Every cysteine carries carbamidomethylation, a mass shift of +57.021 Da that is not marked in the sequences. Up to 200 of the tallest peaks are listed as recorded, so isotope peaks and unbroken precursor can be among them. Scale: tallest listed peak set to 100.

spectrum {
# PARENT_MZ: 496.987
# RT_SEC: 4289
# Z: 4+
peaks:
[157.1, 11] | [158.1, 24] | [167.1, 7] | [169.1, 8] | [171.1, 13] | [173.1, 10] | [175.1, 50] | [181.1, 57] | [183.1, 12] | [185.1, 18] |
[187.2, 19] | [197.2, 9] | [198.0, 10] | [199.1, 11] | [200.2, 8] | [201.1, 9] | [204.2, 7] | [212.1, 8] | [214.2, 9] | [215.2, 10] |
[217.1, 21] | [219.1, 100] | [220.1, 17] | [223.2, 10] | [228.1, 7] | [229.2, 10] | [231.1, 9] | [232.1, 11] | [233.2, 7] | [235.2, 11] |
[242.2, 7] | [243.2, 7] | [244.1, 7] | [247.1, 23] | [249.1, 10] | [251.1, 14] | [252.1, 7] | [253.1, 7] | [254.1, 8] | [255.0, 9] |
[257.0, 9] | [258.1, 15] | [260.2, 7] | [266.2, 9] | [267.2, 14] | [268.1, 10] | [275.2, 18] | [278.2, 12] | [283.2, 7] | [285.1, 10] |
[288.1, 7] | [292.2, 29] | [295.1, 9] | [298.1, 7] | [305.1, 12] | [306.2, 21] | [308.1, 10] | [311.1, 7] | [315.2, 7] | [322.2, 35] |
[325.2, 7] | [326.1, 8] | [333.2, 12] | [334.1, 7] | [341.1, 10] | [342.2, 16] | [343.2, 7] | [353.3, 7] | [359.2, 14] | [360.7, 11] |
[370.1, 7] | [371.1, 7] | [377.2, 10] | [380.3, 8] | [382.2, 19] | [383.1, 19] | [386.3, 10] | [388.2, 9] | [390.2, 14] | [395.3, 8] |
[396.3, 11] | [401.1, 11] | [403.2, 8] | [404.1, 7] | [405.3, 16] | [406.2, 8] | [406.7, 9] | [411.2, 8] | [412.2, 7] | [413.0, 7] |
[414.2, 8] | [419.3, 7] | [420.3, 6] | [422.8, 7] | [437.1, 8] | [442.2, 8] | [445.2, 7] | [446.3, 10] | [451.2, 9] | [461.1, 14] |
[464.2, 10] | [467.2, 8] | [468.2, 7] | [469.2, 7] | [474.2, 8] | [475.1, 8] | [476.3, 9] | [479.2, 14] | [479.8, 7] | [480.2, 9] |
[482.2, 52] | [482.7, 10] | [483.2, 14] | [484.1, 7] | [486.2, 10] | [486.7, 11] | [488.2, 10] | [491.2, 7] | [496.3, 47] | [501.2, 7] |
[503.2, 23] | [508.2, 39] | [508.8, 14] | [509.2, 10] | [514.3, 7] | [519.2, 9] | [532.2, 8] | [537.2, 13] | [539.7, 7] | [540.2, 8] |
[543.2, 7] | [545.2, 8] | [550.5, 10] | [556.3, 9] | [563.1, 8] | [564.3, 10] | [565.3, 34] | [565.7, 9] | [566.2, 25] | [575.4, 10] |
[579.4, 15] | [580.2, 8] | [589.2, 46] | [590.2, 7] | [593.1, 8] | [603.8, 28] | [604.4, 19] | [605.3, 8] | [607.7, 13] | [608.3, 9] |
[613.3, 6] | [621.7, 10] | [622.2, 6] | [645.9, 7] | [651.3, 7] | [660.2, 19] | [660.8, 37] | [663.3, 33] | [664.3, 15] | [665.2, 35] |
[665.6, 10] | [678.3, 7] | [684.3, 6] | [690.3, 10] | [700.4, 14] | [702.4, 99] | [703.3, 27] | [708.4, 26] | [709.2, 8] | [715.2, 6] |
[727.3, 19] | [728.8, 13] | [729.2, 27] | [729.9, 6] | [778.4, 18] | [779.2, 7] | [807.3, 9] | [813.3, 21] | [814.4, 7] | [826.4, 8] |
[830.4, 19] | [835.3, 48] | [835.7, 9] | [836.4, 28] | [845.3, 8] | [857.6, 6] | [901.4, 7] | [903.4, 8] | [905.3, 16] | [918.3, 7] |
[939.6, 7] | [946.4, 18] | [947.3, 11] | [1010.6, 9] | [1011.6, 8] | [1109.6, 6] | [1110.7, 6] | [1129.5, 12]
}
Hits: {"FDEHHLGADGADRIEFR": "confident"}
Modifications: none; Molecular formula: C86H125N27O28; Theoretical neutral mass: 1983.9187 Da; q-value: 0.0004; Order taken from the database: F1-H5, G7-D9, G10-A11, D12-R13
Peak annotations:
* 175.1 = y1+
* 322.2 = y2+
* 451.2 = y3+
* 564.3 = y4+
* 835.3 = y6+
* 482.2 = y8++
* 603.8 = y11++
* 660.8 = y12++
* 702.4 = b13-H2O++ or y5-H2O+

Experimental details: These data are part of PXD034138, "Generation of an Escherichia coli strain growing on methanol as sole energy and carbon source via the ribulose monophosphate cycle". Sample from Escherichia coli. Recorded for this sample: material: cells. Peptides were generated by digestion with trypsin. Spectra from Orbitrap Fusion Lumos. The fragment scans are low resolution (about ±0.5 m/z).